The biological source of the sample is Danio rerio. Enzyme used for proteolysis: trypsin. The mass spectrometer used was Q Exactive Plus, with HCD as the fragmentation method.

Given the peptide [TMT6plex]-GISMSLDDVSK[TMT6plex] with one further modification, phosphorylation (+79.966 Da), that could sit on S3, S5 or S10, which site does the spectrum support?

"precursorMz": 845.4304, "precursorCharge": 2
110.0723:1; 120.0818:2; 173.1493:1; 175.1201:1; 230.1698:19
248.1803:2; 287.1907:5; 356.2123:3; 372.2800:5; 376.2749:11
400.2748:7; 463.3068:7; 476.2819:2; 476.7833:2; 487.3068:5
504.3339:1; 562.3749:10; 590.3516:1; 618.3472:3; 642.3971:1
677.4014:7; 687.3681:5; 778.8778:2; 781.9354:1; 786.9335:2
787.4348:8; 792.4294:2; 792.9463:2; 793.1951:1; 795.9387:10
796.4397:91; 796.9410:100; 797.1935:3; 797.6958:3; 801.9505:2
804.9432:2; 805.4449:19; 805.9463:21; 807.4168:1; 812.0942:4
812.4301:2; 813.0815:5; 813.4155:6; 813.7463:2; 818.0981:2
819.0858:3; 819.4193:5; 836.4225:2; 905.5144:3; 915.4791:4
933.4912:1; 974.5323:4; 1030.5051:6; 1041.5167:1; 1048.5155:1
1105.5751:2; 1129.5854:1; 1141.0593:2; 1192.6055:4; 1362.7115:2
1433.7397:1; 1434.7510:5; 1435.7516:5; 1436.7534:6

Answer: S5 ([TMT6plex]-GISMS[Phospho]LDDVSK[TMT6plex]). There is a fit between b3 at 487.3068 and b4 at 618.3472 and S5, and none between b3 at 487.3068 and b4 at 618.3472 and S3. The ion evidence from y2 at 463.3068, y3 at 562.3749 and y4 at 677.4014 matches a modified S5 and not a modification on S10.

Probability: 0.99
Matched peaks: 230.1698: cleaved tag, 287.1907: b1, 372.2800: a2, 376.2749: y1, 400.2748: b2, 463.3068: y2, 487.3068: b3, 562.3749: y3, 590.3516: a4, 618.3472: b4, 677.4014: y4, 687.3681: b5-98, 792.4294: y5, 796.4397: precursor-98^2+, 796.9410: precursor-98^2+ M+1, 836.4225: precursor-18^2+, 905.5144: y6, 915.4791: b7-98, 974.5323: y7-98, 1030.5051: b8-98, 1105.5751: y8-98, 1192.6055: y9-98